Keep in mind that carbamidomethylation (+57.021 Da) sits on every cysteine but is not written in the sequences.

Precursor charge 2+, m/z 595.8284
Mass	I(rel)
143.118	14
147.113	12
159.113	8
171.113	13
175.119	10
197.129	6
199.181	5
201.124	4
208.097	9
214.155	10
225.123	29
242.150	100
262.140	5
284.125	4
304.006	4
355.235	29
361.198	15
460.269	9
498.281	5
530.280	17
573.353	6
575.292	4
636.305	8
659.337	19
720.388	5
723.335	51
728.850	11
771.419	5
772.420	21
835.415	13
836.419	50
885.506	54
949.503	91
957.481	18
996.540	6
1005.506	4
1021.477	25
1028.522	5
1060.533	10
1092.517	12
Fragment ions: y1 +K 147.11, y2 +D 262.14, y5 +NM[Oxidation]L 636.31, y6 +S 723.34, y7 +I 836.42, y8 +L 949.50, b2 +IQ 242.15, b3 +L 355.24, y6-CH4SO 659.34, y7-CH4SO 772.42, y8-CH4SO 885.51, y9-NH3 1060.53, y9-H2O²⁺ 530.28, b2-NH3 225.12, a2 214.16, int IS 201.12
Suggested sequence: IQLISNM[Oxidation]LDK
Probability correct: 99%
Molecular formula: C51H91N13O17S
Bond coverage: 6 of 9
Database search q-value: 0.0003
Protein: Phosphoglycerate kinase 1 (PGK1, Q3T0P6)
Protein positions: 221-230
Taxon: Bos taurus
Precursor neutral mass: 1189.642 Da
Order taken from the database: I1-Q2, N6-L8
Another precursor seems to contribute: VAGEDM[Oxidation]LVWR, 2+, precursor 596.30. Ions: b2 171.11, y1 175.12, y2 361.20, y3 460.27, y4 573.35, y5 720.39, y6 835.42, y8 1021.48, y9 1092.52

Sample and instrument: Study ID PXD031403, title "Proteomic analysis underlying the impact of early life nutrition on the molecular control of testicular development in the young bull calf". The material is from Bos taurus. Sample details: material: testes parenchyma. enzyme=trypsin. The mass spectrometer used was Q Exactive, with HCD as the fragmentation method.